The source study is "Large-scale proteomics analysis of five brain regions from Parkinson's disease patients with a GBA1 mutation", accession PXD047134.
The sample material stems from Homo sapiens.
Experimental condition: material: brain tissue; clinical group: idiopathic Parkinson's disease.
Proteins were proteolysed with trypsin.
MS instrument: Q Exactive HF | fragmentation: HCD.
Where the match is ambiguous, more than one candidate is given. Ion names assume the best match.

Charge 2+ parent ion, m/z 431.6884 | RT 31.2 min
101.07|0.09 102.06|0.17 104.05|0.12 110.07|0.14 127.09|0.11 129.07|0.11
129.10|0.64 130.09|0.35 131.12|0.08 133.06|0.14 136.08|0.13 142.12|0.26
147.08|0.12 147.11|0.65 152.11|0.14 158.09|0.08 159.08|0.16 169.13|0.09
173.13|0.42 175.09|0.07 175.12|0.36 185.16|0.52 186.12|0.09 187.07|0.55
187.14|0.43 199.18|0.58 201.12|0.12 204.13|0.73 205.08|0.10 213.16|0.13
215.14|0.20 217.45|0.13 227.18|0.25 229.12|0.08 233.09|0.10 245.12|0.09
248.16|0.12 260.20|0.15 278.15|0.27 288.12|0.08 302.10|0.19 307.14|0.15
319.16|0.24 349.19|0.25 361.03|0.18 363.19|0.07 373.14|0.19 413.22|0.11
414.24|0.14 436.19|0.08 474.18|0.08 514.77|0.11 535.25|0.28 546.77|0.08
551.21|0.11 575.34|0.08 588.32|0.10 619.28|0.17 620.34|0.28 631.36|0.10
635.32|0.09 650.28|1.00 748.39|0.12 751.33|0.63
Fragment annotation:
m/z 102.06: a1
m/z 158.09: y1-NH3
m/z 159.08: a2
m/z 175.12: y1
m/z 187.07: b2
m/z 373.14: b4
m/z 619.28: y4
Suggested sequence: EGGEWER
Confidence: 45%
Other possibilities: none of these (prob. 55%)
Precursor neutral mass: 861.362 Da